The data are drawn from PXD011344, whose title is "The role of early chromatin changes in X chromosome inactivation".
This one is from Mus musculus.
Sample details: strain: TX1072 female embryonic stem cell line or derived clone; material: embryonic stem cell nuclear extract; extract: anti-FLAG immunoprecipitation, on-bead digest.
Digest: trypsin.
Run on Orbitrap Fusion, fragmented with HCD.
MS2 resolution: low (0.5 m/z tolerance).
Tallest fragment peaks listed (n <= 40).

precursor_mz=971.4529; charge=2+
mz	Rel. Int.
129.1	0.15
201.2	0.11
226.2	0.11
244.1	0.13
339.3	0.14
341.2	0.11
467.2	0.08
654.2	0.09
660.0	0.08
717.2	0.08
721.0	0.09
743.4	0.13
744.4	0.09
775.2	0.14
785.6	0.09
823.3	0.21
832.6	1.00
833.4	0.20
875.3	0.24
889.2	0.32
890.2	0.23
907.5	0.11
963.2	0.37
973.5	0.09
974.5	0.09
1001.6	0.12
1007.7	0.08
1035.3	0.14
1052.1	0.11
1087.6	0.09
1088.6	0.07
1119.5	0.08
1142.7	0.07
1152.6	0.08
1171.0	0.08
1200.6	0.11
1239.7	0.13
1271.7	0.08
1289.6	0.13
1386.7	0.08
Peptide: KPIKYLEESDDDDDLF
P(correct): 99%
Also possible: none
PTMs: none | Calculated monoisotopic mass: 1940.8891 Da | Mass error: +1.1 ppm | Matched intensity: 35% | Cleavages seen: 9 of 15 | Protein match: DNA topoisomerase 2-alpha (Top2a, Q01320) | Organism: Mus musculus | Observed mass: 1940.891 Da
Peak labels: b2+ = 226.2; b3+ = 339.3; b4+ = 467.2; b11++ = 660.0; b6+ = 743.4; b14++ = 832.6; b15++ = 889.2; y15++ = 907.5; b8+ = 1001.6